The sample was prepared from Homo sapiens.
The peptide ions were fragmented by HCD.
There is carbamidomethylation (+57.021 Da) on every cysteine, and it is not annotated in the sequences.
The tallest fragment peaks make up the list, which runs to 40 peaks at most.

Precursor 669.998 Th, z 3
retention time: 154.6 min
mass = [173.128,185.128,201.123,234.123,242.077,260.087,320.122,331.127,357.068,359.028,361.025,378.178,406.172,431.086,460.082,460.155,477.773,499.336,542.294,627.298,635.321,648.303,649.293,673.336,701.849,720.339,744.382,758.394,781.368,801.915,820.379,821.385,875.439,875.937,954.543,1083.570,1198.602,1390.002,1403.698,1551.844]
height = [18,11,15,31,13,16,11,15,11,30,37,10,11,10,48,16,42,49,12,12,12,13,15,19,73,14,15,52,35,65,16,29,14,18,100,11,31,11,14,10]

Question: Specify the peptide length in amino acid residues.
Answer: The peptide has 18 residues.

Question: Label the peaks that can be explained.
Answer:
* 173.128 = int. SL-CO
* 201.123 = int. SL
* 242.077 = b3-NH3
* 320.122 = int. GFD
* 378.178 = a4
* 406.172 = b4
* 477.773 = y8^2+
* 499.336 = y4
* 542.294 = y9^2+
* 673.336 = y11^2+
* 701.849 = y12^2+
* 758.394 = y13^2+
* 801.915 = y14^2+
* 875.439 = y15^2+
* 875.937 = y15^2+ iso1
* 954.543 = y8
* 1083.570 = y9
* 1198.602 = y10

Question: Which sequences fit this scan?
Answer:
  GSNFSLGFDEPTEQPVRK	99%

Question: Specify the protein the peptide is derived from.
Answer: Jupiter microtubule associated homolog 1 (JPT1, Q9UK76), residues 27 to 44.

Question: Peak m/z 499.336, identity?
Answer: The peak at m/z 499.336 comes from y4, that is, the last 4 residues (PVRK), charge 1+.

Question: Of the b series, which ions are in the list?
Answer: b4.